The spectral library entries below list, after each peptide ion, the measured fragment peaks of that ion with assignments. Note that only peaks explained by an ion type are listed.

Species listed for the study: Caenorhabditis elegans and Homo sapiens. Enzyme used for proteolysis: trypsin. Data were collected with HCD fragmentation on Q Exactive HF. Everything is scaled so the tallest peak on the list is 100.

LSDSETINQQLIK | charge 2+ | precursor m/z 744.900
129.102	68	y1-H2O
130.087	55	y1-NH3
147.113	100	y1
173.129	75	a2
175.072	15	int(SD-CO)
183.113	19	b2-H2O
187.144	14	int(TI-CO)
189.087	11	int(SE-CO)
197.129	13	int(TI-H2O)
199.071	17	int(SE-H2O)
201.123	73	b2
203.066	38	int(SD)
215.139	19	int(TI)
217.081	23	int(SE)
242.150	13	int(QL)
243.109	14	int(NQ)
260.197	36	y2
272.088	18	int(SDS-H2O)
290.097	20	int(SDS)
298.142	28	b3-H2O
300.120	13	int(SET-H2O)
316.150	23	b3
318.131	12	int(SET)
371.166	32	int(NQQ)
373.281	23	y3
385.171	13	b4-H2O
403.183	14	b4
484.252	35	int(INQQ)
501.341	23	y4
612.369	11	y5-NH3
615.263	15	b6-H2O
629.401	17	y5
856.527	45	y7
957.575	64	y8
1086.620	25	y9
1173.648	26	y10
1375.697	18	y12
How sure: secure, 99%

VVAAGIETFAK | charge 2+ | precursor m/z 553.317
84.045	8	immonium E-H2O
84.081	13	immonium K-NH3
86.097	42	immonium L/I
102.056	8	immonium E
115.087	6	int(AA-CO)
120.081	25	immonium F
129.103	17	y1-H2O
130.086	7	y1-NH3
143.081	6	int(AA)
143.118	11	int(VA-CO)
147.113	19	y1
171.113	13	int(VA)
171.149	100	a2
199.144	42	b2
200.103	3	int(AAG)
200.141	5	y2-H2O
201.123	6	y2-NH3
215.139	9	int(IE-CO)
218.150	10	y2
242.150	4	int(VAA)
243.134	4	int(IE)
270.180	11	b3
300.157	2	int(GIE)
313.186	3	int(AAGI)
365.217	9	y3
466.266	9	y4
595.313	8	y5
765.418	14	y7
836.459	10	y8
907.488	24	y9
How sure: secure, 99%

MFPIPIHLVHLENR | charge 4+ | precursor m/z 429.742
120.081	44	immonium F
175.119	7	y1
183.149	100	int(PI-CO)
211.144	19	int(PI)
217.133	5	int(FP-CO)
223.155	13	int(IH-CO)
245.128	5	int(FP)
251.121	62	a2
251.150	24	int(IH)
272.135	3	y2-NH3
279.117	6	b2
289.162	14	y2
334.677	9	y5^2+
339.857	3	y8^3+
340.192	3	y8^3+ isotope
348.203	16	int(PIH)
350.219	8	int(HLV)
364.234	3	int(IHL)
409.904	11	y10^3+
418.205	8	y3
440.754	4	y7^2+
461.287	8	int(IPIH)
487.282	3	int(HLVH)
509.284	41	y8^2+
531.288	12	y4
560.359	5	int(PIHLV)
565.822	5	y9^2+
614.352	18	y10^2+
651.317	2	y5-NH3
668.348	28	y5
697.413	2	int(PIHLVH)
767.416	30	y6
880.500	21	y7
1017.566	9	y8
How sure: secure, 99%